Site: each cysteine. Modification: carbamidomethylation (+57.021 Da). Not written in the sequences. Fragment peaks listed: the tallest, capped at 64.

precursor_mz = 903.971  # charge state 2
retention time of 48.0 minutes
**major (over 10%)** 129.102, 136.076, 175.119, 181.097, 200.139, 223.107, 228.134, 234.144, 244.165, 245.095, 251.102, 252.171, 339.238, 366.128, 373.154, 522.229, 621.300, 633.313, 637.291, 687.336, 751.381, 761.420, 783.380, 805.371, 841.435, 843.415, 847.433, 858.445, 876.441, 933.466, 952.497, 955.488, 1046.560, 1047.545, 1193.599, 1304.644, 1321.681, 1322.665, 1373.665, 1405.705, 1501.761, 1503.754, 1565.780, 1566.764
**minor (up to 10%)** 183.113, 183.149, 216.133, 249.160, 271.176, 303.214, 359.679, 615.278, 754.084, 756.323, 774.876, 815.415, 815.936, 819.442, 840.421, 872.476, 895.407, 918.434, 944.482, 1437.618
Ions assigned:
y2 +RK: 303.214
y6: 761.420
y7 +D: 876.441
y8 +G: 933.466
y9 +L: 1046.560
y10 +F: 1193.599
y11 +Q: 1321.681
y13 +PM(ox): 1565.780
y13^2+: 783.380
y14^2+ +K: 847.433
b3 +IKP: 339.238
b11: 1304.644
y1-H2O: 129.102
y7-H2O: 858.445
y13-CH4SO: 1501.761
y13-NH3^2+: 774.876
internal PM(ox)Q: 373.154
Candidate: IKPM(ox)QFLGDEETVRK [98%]
Chemical formula: C79H131N21O25S
Explained intensity: 43%
Bond coverage: 11 of 14
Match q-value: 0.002
Organism: Homo sapiens
Peptide ends: one end was not made by the enzyme
Order not fixed by the main ion series: T12-V13, R14-K15

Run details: Source organism: Homo sapiens. Sample conditions: strain: A549; material: cells; extract: PGAM1 immunoprecipitate, in-gel digest. Proteins were proteolysed with trypsin. Instrument: Q Exactive HF; fragmentation: HCD.